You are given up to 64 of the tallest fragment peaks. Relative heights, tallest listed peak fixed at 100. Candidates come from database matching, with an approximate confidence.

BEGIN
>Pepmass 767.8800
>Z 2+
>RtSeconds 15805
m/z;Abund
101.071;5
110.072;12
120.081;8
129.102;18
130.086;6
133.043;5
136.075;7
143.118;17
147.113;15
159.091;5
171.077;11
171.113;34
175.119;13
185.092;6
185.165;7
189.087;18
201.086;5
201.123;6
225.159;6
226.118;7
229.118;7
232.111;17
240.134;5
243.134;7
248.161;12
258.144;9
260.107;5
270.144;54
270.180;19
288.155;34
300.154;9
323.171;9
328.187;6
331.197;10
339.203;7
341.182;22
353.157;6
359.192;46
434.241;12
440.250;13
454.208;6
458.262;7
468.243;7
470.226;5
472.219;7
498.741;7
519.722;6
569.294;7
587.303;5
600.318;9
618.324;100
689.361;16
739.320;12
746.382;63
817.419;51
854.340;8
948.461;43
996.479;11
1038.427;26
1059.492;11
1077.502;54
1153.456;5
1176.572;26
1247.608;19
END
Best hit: TSVAVEMAGAPSWTK 99%
Molecular formula: C67H107N17O22S
Theoretical neutral mass: 1533.7497 Da
Error: -2.8 ppm
Intensity explained: 80%
Cleavages seen: 12 of 14
Neutral mass: 1533.745 Da
Order not fixed by the main ion series: T1-S2, P11-S12
Peak assignments:
y1-H2O+: 129.102
y1-NH3+: 130.086
internal VA-CO: 143.118
y1+: 147.113
imm W: 159.091
b2-H2O+: 171.077
internal VA: 171.113
internal PS: 185.092
b2+: 189.087
internal VE-CO: 201.123
internal GAP: 226.118
internal VE: 229.118
internal SVA-H2O: 240.134
y2+: 248.161
internal SVA: 258.144
internal MAG: 260.107
b3-H2O+: 270.144
internal VAV: 270.180
b3+: 288.155
internal AVE: 300.154
a4+: 331.197
b4-H2O+: 341.182
b4+: 359.192
y3+: 434.241
b5-H2O+: 440.250
b5+: 458.262
internal PSWT: 472.219
b6-H2O+: 569.294
b6+: 587.303
y5-H2O+: 600.318
y5+: 618.324
y6+: 689.361
y7+: 746.382
y8+: 817.419
y9+: 948.461
b11-H2O+: 996.479
y10-H2O+: 1059.492
y10+: 1077.502
y11+: 1176.572
y12+: 1247.608

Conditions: The sample comes from Homo sapiens. Recorded for this sample: material: ejaculated spermatozoa. Protein digestion was performed with trypsin. Fragmented using HCD.